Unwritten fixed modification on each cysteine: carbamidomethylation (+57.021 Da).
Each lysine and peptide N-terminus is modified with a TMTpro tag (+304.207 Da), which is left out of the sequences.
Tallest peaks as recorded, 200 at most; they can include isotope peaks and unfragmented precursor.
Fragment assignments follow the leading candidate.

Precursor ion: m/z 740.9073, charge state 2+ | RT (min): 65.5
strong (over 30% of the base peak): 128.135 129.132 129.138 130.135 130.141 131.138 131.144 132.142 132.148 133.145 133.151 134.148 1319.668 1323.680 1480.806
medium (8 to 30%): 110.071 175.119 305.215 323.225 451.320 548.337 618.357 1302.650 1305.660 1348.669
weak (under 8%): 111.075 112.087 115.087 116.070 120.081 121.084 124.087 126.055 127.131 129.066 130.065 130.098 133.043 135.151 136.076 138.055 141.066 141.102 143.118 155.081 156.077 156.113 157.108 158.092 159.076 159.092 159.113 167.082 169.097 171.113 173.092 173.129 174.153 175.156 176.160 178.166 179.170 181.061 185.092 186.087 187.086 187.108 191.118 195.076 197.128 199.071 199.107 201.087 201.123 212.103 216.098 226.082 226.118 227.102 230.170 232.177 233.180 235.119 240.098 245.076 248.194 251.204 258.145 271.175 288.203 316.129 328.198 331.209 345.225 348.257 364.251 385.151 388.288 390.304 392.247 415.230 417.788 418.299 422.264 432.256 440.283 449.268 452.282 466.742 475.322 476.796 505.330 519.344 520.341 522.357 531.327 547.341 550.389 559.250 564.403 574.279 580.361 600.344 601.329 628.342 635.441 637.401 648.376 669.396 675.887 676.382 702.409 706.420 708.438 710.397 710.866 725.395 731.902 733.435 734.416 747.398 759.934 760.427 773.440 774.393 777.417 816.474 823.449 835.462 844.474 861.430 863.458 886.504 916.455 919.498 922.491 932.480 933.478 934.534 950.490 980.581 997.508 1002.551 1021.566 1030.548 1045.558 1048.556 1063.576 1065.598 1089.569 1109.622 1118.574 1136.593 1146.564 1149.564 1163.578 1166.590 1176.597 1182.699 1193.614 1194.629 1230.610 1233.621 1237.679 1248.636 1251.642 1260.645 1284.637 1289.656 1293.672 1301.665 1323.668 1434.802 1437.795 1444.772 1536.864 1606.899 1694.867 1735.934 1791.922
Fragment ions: parent (1480.81), reporter (128.14), reporter (131.14), reporter (129.13), reporter (130.14), reporter (131.14), reporter (133.15), reporter (132.15), reporter (130.14), reporter (134.15), reporter (129.14), reporter (132.14), reporter (133.15), y_1 (175.12), y_6 (618.36), b_3 (548.34), cleaved tag (305.22), y_10 (1089.57), b_4 (734.42), y_8 (933.48), b_5 (863.46), b_6 (950.49), imm(W) (159.09), b_1 (392.25), b_6-H2O (932.48), y_7 (747.40), a_3 (520.34), y_1-NH3 (158.09), y_4-NH3 (415.23), b_2 (449.27), parent-H2O++ (731.90), y_4 (432.26), y_2-NH3 (271.18), b_9 (1193.61), y_3 (345.23), y_2 (288.20), y_3-NH3 (328.20), imm(R-NH3) (112.09), y_5 (531.33), b_8 (1136.59), reporter (127.13), y_8-NH3 (916.46), a_4 (706.42), a_1 (364.25), a_6 (922.49), y_6-NH3 (601.33), y_1-H2O (157.11), b_8-H2O (1118.57), a_5 (835.46), y_6-H2O (600.34), reporter (135.15)
Assignment: SGVWESVSGLR
How sure: 0.99
Modifications: only the fixed ones; Formula: C59[13C]7H106N16[15N]2O20; Theoretical neutral mass: 1479.8006 Da; Explained intensity: 67%; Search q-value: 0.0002; From protein: Junctophilin-4 (Jph4, Q69FB3); Location: 97-107; Measured neutral mass: 1479.800 Da

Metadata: Material from Rattus norvegicus was analysed. Recorded for this sample: material: hippocampus; time: aged (70 weeks old at start); tmt mix: ethanol gavage and water gavage rats; fraction: 7. The sample was digested using trypsin. Mass spectrometer used: Q Exactive HF.